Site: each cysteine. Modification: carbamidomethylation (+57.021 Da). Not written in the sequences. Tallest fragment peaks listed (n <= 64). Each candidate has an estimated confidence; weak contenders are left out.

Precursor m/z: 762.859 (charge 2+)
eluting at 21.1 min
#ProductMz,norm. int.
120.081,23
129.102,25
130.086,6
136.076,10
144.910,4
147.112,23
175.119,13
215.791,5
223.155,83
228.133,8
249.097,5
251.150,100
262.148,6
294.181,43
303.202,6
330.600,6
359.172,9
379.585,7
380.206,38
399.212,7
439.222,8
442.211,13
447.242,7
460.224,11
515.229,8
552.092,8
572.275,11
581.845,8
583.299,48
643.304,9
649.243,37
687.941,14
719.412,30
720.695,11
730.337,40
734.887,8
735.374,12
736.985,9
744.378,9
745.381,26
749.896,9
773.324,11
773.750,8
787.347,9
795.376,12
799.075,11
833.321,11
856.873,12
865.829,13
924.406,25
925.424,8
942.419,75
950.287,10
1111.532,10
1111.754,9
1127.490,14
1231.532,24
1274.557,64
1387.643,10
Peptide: HLFGQPN[Deamidated]SAYDFK
Confidence: 99%
Could also be: nothing close
Mods: deamidation on N7
Calculated mass: 1523.7045 Da
Cleavages seen: 9 of 12
From protein: Structural maintenance of chromosomes protein 2 (SMC2, O95347)
Protein positions: 946-958
Order taken from the database: G4-Q5, P6-N7, Y10-D11
What each peak is: F immonium 120.081, y(1)-18 129.102, y(1)-17 130.086, Y immonium 136.076, y(1) 147.112, a(2) 223.155, b(2) 251.150, y(2) 294.181, b(3)-18 380.206, y(4) 572.275, b(5) 583.299, y(5) 643.304, internal PN[Deamidated]SAYD 649.243, y(6) 730.337, b(7) 795.376, y(8)-18 924.406, y(8) 942.419, y(10) 1127.490, b(11) 1231.532, y(11) 1274.557, y(12) 1387.643

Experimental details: Origin (species): Homo sapiens. The sample: run type: fraction series; strain: HEK293; material: cells; fraction: 11. The protease used was trypsin. Fragmentation by HCD.